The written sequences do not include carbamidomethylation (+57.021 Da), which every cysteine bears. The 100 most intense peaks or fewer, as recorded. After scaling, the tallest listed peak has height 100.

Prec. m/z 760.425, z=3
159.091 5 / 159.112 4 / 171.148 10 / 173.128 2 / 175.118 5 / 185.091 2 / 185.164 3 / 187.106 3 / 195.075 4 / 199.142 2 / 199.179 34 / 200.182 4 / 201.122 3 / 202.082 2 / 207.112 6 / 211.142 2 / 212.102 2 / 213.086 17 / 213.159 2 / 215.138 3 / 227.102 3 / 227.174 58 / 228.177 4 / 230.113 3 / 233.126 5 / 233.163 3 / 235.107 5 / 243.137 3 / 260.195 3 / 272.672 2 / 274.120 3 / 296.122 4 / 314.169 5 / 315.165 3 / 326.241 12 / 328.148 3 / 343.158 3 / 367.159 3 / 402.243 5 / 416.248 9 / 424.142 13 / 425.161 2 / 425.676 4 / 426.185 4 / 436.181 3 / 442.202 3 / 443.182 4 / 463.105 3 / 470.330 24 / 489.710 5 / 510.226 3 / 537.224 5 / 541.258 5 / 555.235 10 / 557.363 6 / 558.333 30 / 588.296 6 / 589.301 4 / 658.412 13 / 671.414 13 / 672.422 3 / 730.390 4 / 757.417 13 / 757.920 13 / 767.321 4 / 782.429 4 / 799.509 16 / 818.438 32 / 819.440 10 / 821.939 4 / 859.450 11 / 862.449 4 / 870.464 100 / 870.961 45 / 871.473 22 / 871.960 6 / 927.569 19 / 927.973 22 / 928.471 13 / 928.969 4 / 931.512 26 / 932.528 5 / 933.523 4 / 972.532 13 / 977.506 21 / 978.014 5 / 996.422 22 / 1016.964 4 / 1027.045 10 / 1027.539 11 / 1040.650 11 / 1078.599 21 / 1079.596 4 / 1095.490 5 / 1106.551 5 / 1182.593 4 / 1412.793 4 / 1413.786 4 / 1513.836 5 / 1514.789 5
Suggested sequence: LLVVDPETDEQLQKLGVQVR (confident)
Mods: none
Chemical formula: C100H171N27O33
Calculated monoisotopic mass: 2278.2533 Da
Bond coverage: 14 of 19
Source protein: Na(+)/H(+) exchange regulatory cofactor NHE-RF1 (NHERF1, O14745)
Observed mass: 2278.253 Da
Order not shown by the fragments: D9-Q11, G16-V17, Q18-V19
Fragment annotation: 870.464 y15²⁺, 227.174 b2, 870.961 y15²⁺ iso1, 199.179 a2, 558.333 y5, 927.973 y16²⁺, 977.506 y17²⁺, 927.569 y8, 213.086 internal DP, 799.509 y7, 671.414 y6, 757.417 y13²⁺, 757.920 y13²⁺ iso1, 928.471 y16²⁺ iso1, 326.241 b3, 1040.650 y9, 1027.539 y18²⁺ iso1, 1027.045 y18²⁺, 171.148 internal VV-CO, 978.014 y17²⁺ iso1, 175.118 y1, 402.243 y3, 1513.836 y13, 314.169 internal VVD, 1412.793 y12, 1413.786 y12 iso1, 228.177 b2 iso1, 928.969 y16²⁺ iso2, 821.939 y14²⁺, 200.182 a2 iso1, 672.422 y6 iso1, 227.102 internal PE, 185.164 internal LV-CO, 328.148 internal PET, 213.159 internal LV, 185.091 internal DP-CO, 199.142 internal VV

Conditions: The analysed material came from Homo sapiens. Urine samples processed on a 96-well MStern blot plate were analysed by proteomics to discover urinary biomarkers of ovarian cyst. Proteins were subjected to digestion with trypsin. Method used for fragmentation: HCD.